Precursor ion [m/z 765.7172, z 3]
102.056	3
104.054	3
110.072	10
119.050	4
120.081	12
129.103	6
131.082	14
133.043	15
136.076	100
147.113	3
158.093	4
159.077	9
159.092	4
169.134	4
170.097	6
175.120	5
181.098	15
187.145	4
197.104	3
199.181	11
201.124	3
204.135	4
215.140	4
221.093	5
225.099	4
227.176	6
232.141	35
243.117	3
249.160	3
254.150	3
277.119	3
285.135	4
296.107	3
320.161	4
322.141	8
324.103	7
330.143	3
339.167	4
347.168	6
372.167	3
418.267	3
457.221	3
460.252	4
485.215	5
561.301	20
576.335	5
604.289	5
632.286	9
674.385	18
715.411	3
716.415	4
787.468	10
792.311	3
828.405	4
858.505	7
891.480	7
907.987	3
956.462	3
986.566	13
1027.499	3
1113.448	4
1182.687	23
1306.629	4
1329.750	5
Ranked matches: {"SAYC[Carbamidomethyl]PYSHFPVGAALLTLDGR": "high"}
Modified residues: carbamidomethylation on C4
Calculated monoisotopic mass: 2294.1154 Da
Error: +6.3 ppm
Intensity explained: 76%
Neutral mass: 2294.130 Da
Stretches of unproven order: S1-A2, C4-H8, P10-V11, G12-A13
Labelled peaks:
110.072 → imm. H
120.081 → imm. F
131.082 → a2
133.043 → imm. C(cam)
136.076 → imm. Y
158.093 → y1-NH3
159.077 → b2
175.120 → y1
187.145 → internal LT-CO
197.104 → internal SH-CO
199.181 → internal LL-CO
215.140 → internal LT
225.099 → internal SH
227.176 → internal LL
232.141 → y2
254.150 → internal PVG
285.135 → internal HF
296.107 → internal YC[Carbamidomethyl]-CO
322.141 → b3
324.103 → internal YC[Carbamidomethyl]
330.143 → y3-NH3
347.168 → y3
372.167 → internal SHF
460.252 → y4
485.215 → internal PYSH
561.301 → y5
632.286 → internal PYSHF
674.385 → y6
787.468 → y7
858.505 → y8
986.566 → y10
1113.448 → b9
1182.687 → y12
1329.750 → y13

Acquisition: Sample species: Equus caballus. Recorded for this sample: material: synovial fluid; extract: ProteoMiner depleted. Cleaved with trypsin. Data acquired on Q Exactive.